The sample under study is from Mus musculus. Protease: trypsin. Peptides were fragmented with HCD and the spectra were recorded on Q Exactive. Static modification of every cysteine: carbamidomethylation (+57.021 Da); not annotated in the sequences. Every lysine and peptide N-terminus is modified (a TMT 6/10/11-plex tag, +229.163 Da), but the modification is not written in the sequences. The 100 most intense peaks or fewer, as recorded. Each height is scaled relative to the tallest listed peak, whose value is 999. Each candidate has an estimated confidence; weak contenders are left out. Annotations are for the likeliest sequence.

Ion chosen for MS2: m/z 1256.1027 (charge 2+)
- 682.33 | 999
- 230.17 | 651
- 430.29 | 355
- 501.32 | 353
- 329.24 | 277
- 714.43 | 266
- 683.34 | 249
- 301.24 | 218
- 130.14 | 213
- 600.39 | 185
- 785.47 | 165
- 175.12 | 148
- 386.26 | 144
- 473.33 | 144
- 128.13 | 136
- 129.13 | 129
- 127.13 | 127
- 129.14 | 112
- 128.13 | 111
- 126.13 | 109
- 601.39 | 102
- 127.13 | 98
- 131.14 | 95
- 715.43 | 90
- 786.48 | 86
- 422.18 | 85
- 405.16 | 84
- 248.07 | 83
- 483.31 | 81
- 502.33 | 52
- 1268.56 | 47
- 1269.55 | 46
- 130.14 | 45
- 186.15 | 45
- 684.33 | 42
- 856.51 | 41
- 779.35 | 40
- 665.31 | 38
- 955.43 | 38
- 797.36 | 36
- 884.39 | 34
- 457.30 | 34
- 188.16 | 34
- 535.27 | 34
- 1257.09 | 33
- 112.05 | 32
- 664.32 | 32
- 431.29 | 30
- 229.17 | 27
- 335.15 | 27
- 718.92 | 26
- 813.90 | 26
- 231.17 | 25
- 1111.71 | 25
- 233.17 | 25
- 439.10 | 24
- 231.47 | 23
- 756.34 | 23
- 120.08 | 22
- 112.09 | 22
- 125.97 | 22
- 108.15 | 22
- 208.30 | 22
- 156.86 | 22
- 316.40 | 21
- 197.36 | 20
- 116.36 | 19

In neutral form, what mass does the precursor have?
That works out to 2510.191 Da: (m/z − 1.00728) × 2.

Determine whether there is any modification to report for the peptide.
Yes, as follows: deamidation on N17.

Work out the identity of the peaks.
175.12 y1 +R, 335.15 y2 +C, 422.18 y3 +S, 535.27 y4 +I, 682.33 y5 +F, 797.36 y6 +N[+0.9840], 884.39 y7 +S, 955.43 y8 +A, 1268.56 y11 +PSE, 329.24 b1 +V, 430.29 b2 +T, 501.32 b3 +A, 600.39 b4 +V, 714.43 b5 +N, 785.47 b6 +A, 856.51 b7 +A, 405.16 y3-NH3, 664.32 y5-H2O, 665.31 y5-NH3, 779.35 y6-H2O, 483.31 b3-H2O, 301.24 a1, 473.33 a3, 248.07 internal SC, 112.09 immonium R-NH3, 120.08 immonium F, 230.17 tag ion, 126.13 reporter, 127.13 reporter, 127.13 reporter, 128.13 reporter, 128.13 reporter, 129.13 reporter, 129.14 reporter, 130.14 reporter, 130.14 reporter, 131.14 reporter, 231.17 tag ion M+1, 431.29 b2 M+1, 502.33 b3 M+1, 601.39 b4 M+1, 683.34 y5 M+1, 715.43 b5 M+1, 786.48 b6 M+1, 1269.55 y11 M+1

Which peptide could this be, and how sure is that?
VTAVNAAGNSEPSEASN[+0.9840]FISCR, probability 99%

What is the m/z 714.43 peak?
m/z 714.43 corresponds to b5, i.e. the first 5 residues (VTAVN), charge 1+.

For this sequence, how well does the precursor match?
The theoretical m/z is 1256.1028, which gives an error of -0.1 ppm.

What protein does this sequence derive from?
Titin (Ttn, A2ASS6), residues 31104 to 31125.

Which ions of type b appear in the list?
b1, b2, b3, b4, b5, b6 and b7.